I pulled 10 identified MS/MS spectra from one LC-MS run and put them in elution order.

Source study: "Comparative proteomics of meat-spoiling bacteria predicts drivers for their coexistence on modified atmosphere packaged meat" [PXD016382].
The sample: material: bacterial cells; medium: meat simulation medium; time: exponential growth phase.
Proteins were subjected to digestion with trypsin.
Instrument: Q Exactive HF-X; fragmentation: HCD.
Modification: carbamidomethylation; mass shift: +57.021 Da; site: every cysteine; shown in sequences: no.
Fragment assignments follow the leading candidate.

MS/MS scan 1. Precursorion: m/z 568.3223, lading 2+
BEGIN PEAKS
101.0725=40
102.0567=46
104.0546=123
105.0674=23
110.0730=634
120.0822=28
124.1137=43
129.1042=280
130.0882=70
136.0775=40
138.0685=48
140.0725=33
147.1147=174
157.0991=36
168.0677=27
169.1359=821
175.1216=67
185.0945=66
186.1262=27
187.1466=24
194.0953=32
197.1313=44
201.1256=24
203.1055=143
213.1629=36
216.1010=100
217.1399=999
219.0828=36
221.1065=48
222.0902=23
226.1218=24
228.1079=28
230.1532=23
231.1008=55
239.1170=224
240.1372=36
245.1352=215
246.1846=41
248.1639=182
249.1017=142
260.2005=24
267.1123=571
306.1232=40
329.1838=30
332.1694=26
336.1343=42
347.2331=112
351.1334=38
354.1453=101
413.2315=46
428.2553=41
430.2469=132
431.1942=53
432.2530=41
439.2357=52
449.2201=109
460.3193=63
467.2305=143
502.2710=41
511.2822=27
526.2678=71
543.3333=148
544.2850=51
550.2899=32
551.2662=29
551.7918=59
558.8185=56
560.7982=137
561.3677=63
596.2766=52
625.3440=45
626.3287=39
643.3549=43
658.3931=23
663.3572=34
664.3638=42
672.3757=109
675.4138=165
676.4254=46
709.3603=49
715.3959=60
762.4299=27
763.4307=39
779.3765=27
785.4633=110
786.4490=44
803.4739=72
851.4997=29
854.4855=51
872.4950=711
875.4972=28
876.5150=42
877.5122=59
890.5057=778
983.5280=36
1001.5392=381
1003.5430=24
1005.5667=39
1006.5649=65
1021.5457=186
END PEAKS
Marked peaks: y1 +K (147.1147), y2 +T (248.1639), y3 +V (347.2331), y4 +L (460.3193), y5 +T (561.3677), y6 +N (675.4138), y7 +Q (803.4739), y8 +S (890.5057), y9 +M (1021.5457), y9^2 (511.2822), b2 +IM (245.1352), b3 +S (332.1694), y1-18 (129.1042), y1-17 (130.0882), y2-18 (230.1532), y7-18 (785.4633), y7-17 (786.4490), y8-18 (872.4950), y9-18 (1003.5430), y9-18^2 (502.2710), a2 (217.1399), p-18^2 (558.8185), int. NTL (329.1838), int. NTLV (428.2553), int. SQNT (431.1942), immonium Q (101.0725), immonium M (104.0546)
Best hit: IMSQNTLVTK at M+1 (99%)
Observed mass: 1134.630 Da (M+1 peak); Order not shown by the fragments: none

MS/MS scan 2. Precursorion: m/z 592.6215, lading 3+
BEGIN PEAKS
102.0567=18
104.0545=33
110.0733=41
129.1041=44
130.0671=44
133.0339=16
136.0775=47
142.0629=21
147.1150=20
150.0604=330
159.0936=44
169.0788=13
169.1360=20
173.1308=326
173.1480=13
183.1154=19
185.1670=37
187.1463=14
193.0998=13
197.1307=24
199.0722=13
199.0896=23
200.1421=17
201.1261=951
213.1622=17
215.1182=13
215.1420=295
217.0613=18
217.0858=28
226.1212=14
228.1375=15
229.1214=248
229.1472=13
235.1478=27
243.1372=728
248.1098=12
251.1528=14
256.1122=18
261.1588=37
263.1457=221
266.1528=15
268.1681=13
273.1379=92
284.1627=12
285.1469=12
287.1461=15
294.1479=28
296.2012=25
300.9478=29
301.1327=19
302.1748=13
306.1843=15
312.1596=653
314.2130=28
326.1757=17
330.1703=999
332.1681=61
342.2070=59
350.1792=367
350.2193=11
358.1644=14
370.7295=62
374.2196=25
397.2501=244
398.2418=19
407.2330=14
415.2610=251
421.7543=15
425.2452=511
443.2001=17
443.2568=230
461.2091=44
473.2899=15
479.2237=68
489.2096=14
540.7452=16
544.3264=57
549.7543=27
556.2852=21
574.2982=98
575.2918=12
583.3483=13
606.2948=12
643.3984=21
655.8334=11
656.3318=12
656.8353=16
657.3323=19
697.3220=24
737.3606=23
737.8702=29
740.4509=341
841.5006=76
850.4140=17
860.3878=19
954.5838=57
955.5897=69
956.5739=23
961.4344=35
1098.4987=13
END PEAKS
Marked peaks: y1 +K (147.1150), y2 +N (261.1588), y6 (697.3220), y7 +Y (860.3878), y8 +T (961.4344), y9 +H (1098.4987), y9^2 (549.7543), y10^2 +L (606.2948), y11^2 +V (655.8334), y12^2 +Y (737.3606), b2 +NW (301.1327), y1-18 (129.1041), y9-18^2 (540.7452), a2 (273.1379), immonium E (102.0567), immonium H (110.0733), immonium Y (136.0775), immonium W (159.0936), y11^2 M+1 (656.3318), y11^2 M+2 (656.8353), y11^2 M+3 (657.3323)
Best hit: NWYVLHTYSGYENK at M+2 (90%)
Observed mass: 1774.843 Da (M+2 peak); Order not shown by the fragments: N1-W2, S9-E12

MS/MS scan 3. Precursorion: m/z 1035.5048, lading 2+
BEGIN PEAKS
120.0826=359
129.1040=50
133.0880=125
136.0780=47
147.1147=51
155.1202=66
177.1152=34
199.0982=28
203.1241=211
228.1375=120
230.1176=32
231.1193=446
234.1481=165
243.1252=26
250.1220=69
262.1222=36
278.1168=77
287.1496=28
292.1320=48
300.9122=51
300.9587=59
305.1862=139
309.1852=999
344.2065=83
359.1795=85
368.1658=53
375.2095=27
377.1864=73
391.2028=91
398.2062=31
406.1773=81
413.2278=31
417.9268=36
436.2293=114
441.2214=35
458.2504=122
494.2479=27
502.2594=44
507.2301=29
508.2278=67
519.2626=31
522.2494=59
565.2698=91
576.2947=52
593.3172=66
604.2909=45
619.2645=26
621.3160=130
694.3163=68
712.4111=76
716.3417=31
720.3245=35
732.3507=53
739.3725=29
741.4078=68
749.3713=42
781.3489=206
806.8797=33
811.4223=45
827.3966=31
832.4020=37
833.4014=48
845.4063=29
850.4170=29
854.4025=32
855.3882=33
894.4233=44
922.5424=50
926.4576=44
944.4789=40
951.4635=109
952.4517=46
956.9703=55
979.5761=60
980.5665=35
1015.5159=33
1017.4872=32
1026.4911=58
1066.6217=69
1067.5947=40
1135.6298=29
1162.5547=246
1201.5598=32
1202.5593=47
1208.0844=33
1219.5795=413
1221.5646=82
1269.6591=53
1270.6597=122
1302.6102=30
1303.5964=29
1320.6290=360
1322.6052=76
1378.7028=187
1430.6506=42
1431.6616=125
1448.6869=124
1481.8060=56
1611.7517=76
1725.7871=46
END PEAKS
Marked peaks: y1 +K (147.1147), y2 +S (234.1481), y3 +A (305.1862), y4 +M (436.2293), y5 +E (565.2698), y6 +E (694.3163), y7 +S (781.3489), y9 +GL (951.4635), y11 +PN (1162.5547), y12 +G (1219.5795), y13 +T (1320.6290), y14 +Q (1448.6869), y15 +Y (1611.7517), y16 +N (1725.7871), b2 +VM (231.1193), b3 +I (344.2065), b4 +N (458.2504), b5 +Y (621.3160), b6 +Q (749.3713), b7 +T (850.4170), y1-18 (129.1040), y12-18 (1201.5598), y12-17 (1202.5593), y13-18 (1302.6102), y13-17 (1303.5964), y14-17 (1431.6616), y16-18^2 (854.4025), b4-17 (441.2214), b5-17 (604.2909), b6-17 (732.3507), b7-17 (833.4014), a2 (203.1241), a5 (593.3172), p-17^2 (1026.4911), int. IN (228.1375), int. QT (230.1176), int. NY-28 (250.1220), int. NY (278.1168), int. YQ (292.1320), int. MIN (359.1795), int. INY (391.2028), int. NYQ (406.1773), int. NYQT (507.2301), int. INYQ (519.2626), immonium Y (136.0780)
Best hit: VMINYQTGPNGLSEEMASK at M+1 (99%)
Observed mass: 2068.995 Da (M+1 peak); Order not shown by the fragments: V1-M2, P9-N10, G11-L12

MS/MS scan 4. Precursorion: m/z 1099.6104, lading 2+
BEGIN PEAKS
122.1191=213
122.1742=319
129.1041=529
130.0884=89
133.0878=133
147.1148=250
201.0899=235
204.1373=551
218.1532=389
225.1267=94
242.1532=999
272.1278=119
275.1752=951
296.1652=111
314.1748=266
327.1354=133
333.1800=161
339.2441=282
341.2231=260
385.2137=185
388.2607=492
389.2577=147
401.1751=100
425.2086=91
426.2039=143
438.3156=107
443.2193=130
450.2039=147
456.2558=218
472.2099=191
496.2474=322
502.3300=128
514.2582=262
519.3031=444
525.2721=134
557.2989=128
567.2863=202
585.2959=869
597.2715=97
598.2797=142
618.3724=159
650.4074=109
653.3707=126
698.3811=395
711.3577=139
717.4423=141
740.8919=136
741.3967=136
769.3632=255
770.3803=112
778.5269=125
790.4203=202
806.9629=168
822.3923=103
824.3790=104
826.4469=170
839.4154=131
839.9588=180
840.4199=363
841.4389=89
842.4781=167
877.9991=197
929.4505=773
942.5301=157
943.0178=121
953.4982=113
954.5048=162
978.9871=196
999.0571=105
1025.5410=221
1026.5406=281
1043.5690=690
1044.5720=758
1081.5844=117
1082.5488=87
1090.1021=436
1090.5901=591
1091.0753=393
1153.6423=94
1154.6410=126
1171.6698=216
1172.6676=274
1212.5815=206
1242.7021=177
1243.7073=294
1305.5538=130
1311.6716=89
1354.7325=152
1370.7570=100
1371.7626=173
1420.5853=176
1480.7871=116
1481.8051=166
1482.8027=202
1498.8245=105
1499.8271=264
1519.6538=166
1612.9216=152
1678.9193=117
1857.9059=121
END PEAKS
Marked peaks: y1 +K (147.1148), y2 +G (204.1373), y3 +A (275.1752), y4 +I (388.2607), y5 +M (519.3031), y6 +V (618.3724), y7 +V (717.4423), y10 +PND (1043.5690), y11 +K (1171.6698), y12 +A (1242.7021), y13 +Q (1370.7570), y14 +Q (1498.8245), b2 +EA (201.0899), b3 +I (314.1748), b4 +E (443.2193), b5 +A (514.2582), b6 +A (585.2959), b7 +I (698.3811), b8 +Q (826.4469), b9 +Q (954.5048), b10 +A (1025.5410), b11 +K (1153.6423), y1-18 (129.1041), y1-17 (130.0884), y10-17 (1026.5406), y11-17 (1154.6410), y14-17 (1481.8051), y14-17^2 (741.3967), b3-18 (296.1652), b4-18 (425.2086), b5-18 (496.2474), b6-18 (567.2863), a6 (557.2989), int. IAG (242.1532), int. EAA (272.1278), int. PND (327.1354), int. AIEA (385.2137), int. PNDV (426.2039), int. PNDVV (525.2721), y10 M+1 (1044.5720), y11 M+1 (1172.6676), y12 M+1 (1243.7073), y13 M+1 (1371.7626), y14-17 M+1 (1482.8027), y14 M+1 (1499.8271)
Best hit: EAIEAAIQQAKPNDVVMIAGK at M+2 (98%)
Observed mass: 2197.206 Da (M+2 peak); Order not shown by the fragments: E1-A2, P12-D14

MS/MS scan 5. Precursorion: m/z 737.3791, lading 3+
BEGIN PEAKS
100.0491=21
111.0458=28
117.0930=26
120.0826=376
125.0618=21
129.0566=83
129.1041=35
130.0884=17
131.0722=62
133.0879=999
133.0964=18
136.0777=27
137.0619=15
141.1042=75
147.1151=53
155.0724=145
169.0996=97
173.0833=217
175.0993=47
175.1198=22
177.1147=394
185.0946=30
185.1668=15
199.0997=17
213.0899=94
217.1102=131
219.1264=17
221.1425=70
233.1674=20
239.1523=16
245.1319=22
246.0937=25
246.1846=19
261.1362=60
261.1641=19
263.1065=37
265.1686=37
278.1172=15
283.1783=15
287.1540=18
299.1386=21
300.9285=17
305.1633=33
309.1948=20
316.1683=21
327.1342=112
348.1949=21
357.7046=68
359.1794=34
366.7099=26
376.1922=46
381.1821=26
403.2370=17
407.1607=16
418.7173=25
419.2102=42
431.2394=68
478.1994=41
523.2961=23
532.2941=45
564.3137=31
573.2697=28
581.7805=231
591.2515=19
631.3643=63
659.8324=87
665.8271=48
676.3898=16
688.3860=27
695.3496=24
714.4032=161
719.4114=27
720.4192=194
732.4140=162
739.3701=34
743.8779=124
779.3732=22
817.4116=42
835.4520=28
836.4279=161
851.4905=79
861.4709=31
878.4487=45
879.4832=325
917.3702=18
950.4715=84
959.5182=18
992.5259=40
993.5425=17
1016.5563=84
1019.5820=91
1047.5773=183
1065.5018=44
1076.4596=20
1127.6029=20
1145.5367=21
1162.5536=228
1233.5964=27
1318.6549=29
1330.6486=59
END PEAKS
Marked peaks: y1 +K (147.1151), y2 +V (246.1846), y4 +NY (523.2961), y6 +SE (739.3701), y7 +P (836.4279), y7^2 (418.7173), y8 +N (950.4715), y9 +D (1065.5018), y10 +P (1162.5536), y10^2 (581.7805), y11 +A (1233.5964), y12 +P (1330.6486), y12^2 (665.8271), b3 +RFD (419.2102), b4 +I (532.2941), b5 +V (631.3643), b6 +T (732.4140), b6^2 (366.7099), b7 +F (879.4832), b9 +PA (1047.5773), y1-18 (129.1041), y1-17 (130.0884), y10-17 (1145.5367), y10-17^2 (573.2697), b2-17 (287.1540), b6-18 (714.4032), b6-18^2 (357.7046), b7-18 (861.4709), b7-18^2 (431.2394), b8-17 (959.5182), b10-17 (1127.6029), a7 (851.4905), a9 (1019.5820), int. NPS (299.1386), int. FPA (316.1683), int. PDN (327.1342), int. VTF (348.1949), int. FDI (376.1922), int. PAPD (381.1821), int. ENY (407.1607), int. PSENY (591.2515), immonium F (120.0826), immonium Y (136.0777)
Best hit: RFDIVTFPAPDNPSENYVK at M+1 (99%)
Observed mass: 2209.115 Da (M+1 peak); Order not shown by the fragments: R1-D3, S14-E15, N16-Y17

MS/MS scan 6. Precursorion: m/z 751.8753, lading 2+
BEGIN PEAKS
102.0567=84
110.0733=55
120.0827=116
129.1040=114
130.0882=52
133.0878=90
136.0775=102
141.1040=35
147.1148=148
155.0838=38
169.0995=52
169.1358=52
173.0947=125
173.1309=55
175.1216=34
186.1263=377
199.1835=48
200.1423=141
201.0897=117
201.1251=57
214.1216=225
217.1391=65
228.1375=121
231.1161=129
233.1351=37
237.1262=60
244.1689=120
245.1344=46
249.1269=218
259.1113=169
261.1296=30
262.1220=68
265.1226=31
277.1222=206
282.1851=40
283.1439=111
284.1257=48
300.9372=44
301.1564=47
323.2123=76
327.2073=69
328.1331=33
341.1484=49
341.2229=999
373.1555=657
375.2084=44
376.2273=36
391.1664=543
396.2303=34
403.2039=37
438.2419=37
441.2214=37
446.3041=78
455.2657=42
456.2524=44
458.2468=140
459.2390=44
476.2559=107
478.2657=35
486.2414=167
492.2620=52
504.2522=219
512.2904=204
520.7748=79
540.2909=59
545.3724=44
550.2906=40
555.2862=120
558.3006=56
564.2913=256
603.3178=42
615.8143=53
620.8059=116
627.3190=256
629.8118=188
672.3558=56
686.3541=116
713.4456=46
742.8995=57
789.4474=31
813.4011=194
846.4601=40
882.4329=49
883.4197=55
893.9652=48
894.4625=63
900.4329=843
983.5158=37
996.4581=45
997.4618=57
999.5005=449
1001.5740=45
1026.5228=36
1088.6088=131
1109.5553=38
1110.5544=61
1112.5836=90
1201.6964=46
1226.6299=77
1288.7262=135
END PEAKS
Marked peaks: y1 +K (147.1148), y2 +P (244.1689), y3 +P (341.2229), y4 +N (455.2657), y5 +G (512.2904), y6 +N[+0.9840] (627.3190), y7 +W (813.4011), y8 +S (900.4329), y9 +V (999.5005), y10 +L (1112.5836), y11 +N (1226.6299), b2 +EF (277.1222), b3 +N (391.1664), b4 +L (504.2522), b5 +V (603.3178), y1-18 (129.1040), y1-17 (130.0882), y3-18 (323.2123), y4-17 (438.2419), b2-18 (259.1113), b3-18 (373.1555), b4-18 (486.2414), a1 (102.0567), a2 (249.1269), a4 (476.2559), int. NL-28 (200.1423), int. NL (228.1375), int. FN (262.1220), int. NLV (327.2073), int. FNL (375.2084), immonium F (120.0827)
Best hit: EFNLVSWN[+0.9840]GNPPK (99%)
Precursor error: +10.6 ppm; Observed mass: 1501.736 Da; Order not shown by the fragments: E1-F2

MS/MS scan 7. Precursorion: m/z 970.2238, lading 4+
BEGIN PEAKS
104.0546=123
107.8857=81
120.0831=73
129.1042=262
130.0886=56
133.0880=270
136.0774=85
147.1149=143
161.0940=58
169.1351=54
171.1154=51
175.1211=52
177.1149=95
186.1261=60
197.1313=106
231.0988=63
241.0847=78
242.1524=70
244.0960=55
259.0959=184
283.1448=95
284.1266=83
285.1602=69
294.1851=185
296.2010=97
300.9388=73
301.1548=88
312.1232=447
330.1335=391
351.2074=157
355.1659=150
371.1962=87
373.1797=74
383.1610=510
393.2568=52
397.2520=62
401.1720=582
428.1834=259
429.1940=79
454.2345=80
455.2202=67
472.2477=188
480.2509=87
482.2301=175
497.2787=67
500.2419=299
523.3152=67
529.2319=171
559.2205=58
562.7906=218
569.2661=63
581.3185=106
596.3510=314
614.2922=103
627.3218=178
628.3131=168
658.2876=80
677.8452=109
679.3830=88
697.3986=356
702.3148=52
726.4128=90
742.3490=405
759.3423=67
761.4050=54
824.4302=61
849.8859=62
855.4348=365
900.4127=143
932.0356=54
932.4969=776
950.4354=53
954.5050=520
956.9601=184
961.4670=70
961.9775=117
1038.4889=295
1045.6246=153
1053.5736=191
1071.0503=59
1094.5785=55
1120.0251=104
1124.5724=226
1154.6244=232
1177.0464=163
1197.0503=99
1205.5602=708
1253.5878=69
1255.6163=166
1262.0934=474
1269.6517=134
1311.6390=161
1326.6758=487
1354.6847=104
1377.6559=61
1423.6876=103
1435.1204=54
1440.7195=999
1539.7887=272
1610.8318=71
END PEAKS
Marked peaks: y1 +K (147.1149), y2 +F (294.1851), y3 +V (393.2568), y3^2 (197.1313), y5 +GM (581.3185), y14^2 (849.8859), y15^2 +T (900.4127), y16^2 +L (956.9601), y17^2 +Y (1038.4889), y18^2 +Y (1120.0251), y19^2 +N (1177.0464), y20^2 +G (1205.5602), y21^2 +L (1262.0934), y22^2 +V (1311.6390), b3 +DGK (301.1548), b5 +PV (497.2787), b6 +V (596.3510), b7 +T (697.3986), b11 (1124.5724), b11^2 (562.7906), b12 +M (1255.6163), b12^2 (628.3131), b13 +V (1354.6847), b13^2 (677.8452), y1-18 (129.1042), y1-17 (130.0886), y20-17^2 (1197.0503), y21-17^2 (1253.5878), b3-18 (283.1448), b3-17 (284.1266), b5-17 (480.2509), b7-18 (679.3830), int. GEG (244.0960), int. LGN (285.1602), int. PVV (296.2010), int. PVVT (397.2520), int. PSQD (428.1834), immonium M (104.0546), immonium F (120.0831), immonium Y (136.0774)
Best hit: DGKPVVTPSQDMVLGNYYLTMEEEQREGEGMVFK at M+1 (99%)
Observed mass: 3876.866 Da (M+1 peak); Order not shown by the fragments: D1-K3, P4-V5, P8-D11, M21-E29, G30-M31

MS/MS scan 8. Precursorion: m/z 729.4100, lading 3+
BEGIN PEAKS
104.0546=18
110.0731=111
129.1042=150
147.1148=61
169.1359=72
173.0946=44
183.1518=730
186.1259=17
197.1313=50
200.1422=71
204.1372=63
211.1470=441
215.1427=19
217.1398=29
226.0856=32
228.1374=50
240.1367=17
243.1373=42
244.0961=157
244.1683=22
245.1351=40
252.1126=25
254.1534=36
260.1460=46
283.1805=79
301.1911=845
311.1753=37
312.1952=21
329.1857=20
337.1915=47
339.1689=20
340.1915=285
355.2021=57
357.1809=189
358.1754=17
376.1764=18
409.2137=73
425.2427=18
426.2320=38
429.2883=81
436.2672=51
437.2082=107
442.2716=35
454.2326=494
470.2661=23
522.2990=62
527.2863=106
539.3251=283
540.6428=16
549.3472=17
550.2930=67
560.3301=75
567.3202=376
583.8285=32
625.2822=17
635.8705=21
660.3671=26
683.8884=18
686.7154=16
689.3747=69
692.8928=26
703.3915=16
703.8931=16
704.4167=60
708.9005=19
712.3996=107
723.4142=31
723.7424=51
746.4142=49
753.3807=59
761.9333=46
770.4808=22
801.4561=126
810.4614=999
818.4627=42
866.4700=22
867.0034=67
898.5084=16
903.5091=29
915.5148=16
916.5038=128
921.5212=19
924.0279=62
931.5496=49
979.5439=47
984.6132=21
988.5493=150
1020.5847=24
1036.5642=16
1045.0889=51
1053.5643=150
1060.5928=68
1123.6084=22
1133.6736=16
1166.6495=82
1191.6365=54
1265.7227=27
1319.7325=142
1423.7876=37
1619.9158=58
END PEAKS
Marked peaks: y1 +K (147.1148), y2 +G (204.1372), y3 +P (301.1911), y4 +K (429.2883), y5 +M (560.3301), y6 +E (689.3747), y8 +NI (916.5038), y9 +H (1053.5643), y9^2 (527.2863), y10 +I (1166.6495), y10^2 (583.8285), y11 +V (1265.7227), y12^2 +T (683.8884), y13 +G (1423.7876), y13^2 (712.3996), y14^2 +V (761.9333), y15 +P (1619.9158), y15^2 (810.4614), y16^2 +I (867.0034), y17^2 +N (924.0279), y18^2 +E (988.5493), y19^2 +L (1045.0889), b2 +PL (211.1470), b3 +E (340.1915), b4 +N (454.2326), b5 +I (567.3202), b9 (921.5212), b10 +V (1020.5847), b11 +I (1133.6736), b12^2 +H (635.8705), b13^2 +N (692.8928), y1-18 (129.1042), y2-18 (186.1259), y3-18 (283.1805), y13-18^2 (703.3915), y13-17^2 (703.8931), y15-18^2 (801.4561), y17-17^2 (915.5148), y18-18^2 (979.5439), b4-17 (437.2082), b5-17 (550.2930), b7-17 (746.4142), b9-18 (903.5091), a2 (183.1518), a3 (312.1952), a5 (539.3251), p-18^3 (723.4142), p-17^3 (723.7424), int. PV-28 (169.1359), int. PV (197.1313), int. NI-28 (200.1422), int. LE-28 (215.1427), int. EN-18 (226.0856), int. NI (228.1374), int. LE (243.1373), int. EN (244.0961), int. HN (252.1126), int. PVG (254.1534), int. MK (260.1460), int. LEN-18 (339.1689), int. PVGT (355.2021), int. LEN (357.1809), int. LENI (470.2661), immonium M (104.0546), immonium H (110.0731)
Best hit: PLENIPVGTVIHNIEMKPGK (90%)
Precursor error: +7.0 ppm; Observed mass: 2185.208 Da; Order not shown by the fragments: none

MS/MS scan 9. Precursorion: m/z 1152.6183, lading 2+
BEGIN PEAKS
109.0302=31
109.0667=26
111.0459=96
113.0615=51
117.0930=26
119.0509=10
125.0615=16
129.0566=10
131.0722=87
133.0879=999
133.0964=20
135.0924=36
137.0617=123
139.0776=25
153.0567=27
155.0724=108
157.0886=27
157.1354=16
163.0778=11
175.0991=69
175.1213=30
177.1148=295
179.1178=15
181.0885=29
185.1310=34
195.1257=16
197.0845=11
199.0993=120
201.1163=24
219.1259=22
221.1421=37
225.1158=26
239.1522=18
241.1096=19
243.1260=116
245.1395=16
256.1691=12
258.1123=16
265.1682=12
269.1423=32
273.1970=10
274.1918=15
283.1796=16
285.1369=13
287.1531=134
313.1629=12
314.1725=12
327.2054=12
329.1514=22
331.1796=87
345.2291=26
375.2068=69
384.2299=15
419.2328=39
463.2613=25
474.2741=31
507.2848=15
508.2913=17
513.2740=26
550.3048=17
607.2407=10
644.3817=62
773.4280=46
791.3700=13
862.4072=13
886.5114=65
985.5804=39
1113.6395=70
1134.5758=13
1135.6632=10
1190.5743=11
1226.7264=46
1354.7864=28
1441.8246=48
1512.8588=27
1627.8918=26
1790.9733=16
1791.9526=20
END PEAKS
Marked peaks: y1 +R (175.1213), y2 +V (274.1918), y3 +A (345.2291), y4 +E (474.2741), y6 +GL (644.3817), y7 +E (773.4280), y8 +L (886.5114), y9 +V (985.5804), y10 +Q (1113.6395), y11 +I (1226.7264), y12 +Q (1354.7864), y13 +S (1441.8246), y14 +A (1512.8588), y15 +D (1627.8918), b2 +AL (185.1310), b3 +A (256.1691), b4 +Q (384.2299), b5 +E (513.2740), b7 +YD (791.3700), b8 +A (862.4072), b11 +SQI (1190.5743), a2 (157.1354)
Best hit: ALAQEYDASQIQVLEGLEAVR at M+1 (99%)
Observed mass: 2303.222 Da (M+1 peak); Order not shown by the fragments: A1-L2, G16-L17

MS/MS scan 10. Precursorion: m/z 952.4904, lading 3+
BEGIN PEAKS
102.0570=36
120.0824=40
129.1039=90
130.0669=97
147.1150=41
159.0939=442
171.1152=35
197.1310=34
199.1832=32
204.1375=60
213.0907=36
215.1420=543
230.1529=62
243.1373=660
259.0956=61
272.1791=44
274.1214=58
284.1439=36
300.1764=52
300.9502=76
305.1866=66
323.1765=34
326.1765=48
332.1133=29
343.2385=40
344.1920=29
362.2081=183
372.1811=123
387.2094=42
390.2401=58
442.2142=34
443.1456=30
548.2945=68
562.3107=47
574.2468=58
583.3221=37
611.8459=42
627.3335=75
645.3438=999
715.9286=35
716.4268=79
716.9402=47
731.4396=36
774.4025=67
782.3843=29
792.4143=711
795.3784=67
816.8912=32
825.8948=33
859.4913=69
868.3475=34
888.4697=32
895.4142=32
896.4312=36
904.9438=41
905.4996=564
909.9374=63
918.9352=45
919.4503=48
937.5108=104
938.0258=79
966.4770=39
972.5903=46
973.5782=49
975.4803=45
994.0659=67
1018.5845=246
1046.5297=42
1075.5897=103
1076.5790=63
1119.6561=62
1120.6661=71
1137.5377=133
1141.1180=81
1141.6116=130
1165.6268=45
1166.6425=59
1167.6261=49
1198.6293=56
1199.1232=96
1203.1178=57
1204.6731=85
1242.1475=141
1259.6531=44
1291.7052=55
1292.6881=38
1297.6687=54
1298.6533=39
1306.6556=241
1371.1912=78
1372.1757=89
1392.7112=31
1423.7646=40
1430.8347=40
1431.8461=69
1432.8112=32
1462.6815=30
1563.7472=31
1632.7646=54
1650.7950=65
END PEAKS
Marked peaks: y1 +K (147.1150), y2 +G (204.1375), y3 +T (305.1866), y4 +G (362.2081), y5 +W (548.2945), y6 +P (645.3438), y6^2 (323.1765), y7 +F (792.4143), y8 +I (905.4996), y9 +L (1018.5845), y10 +W (1204.6731), y11 +S (1291.7052), y16^2 (937.5108), y17^2 +L (994.0659), y18^2 +Y (1075.5897), y19^2 +M (1141.1180), y20^2 +D (1198.6293), y21^2 +S (1242.1475), y22^2 +E (1306.6556), y23^2 +E (1371.1912), b2 +IE (243.1373), b3 +E (372.1811), b5 +SD (574.2468), b7 +MY (868.3475), b9 +LR (1137.5377), b12 +PDL (1462.6815), b13 +T (1563.7472), b13^2 (782.3843), b14 +S (1650.7950), b14^2 (825.8948), b15^2 +W (918.9352), b16^2 +L (975.4803), y1-18 (129.1039), y4-18 (344.1920), y6-18 (627.3335), y7-18 (774.4025), y8-17 (888.4697), y22-18^2 (1297.6687), b14-18 (1632.7646), b14-18^2 (816.8912), b15-18^2 (909.9374), b16-18^2 (966.4770), a2 (215.1420), int. PD (213.0907), int. EE (259.0956), int. WL-28 (272.1791), int. SW (274.1214), int. PW (284.1439), int. WL (300.1764), int. PDL (326.1765), int. ESD (332.1133), int. SWL (387.2094), int. PWGT (442.2142), immonium E (102.0570), immonium F (120.0824), immonium W (159.0939), y19^2 M+1 (1141.6116), y20^2 M+1 (1199.1232)
Best hit: IEESDMYLRPDLTSWLIFPWGTGK at M+1 (99%)
Observed mass: 2854.449 Da (M+1 peak); Order not shown by the fragments: P10-L12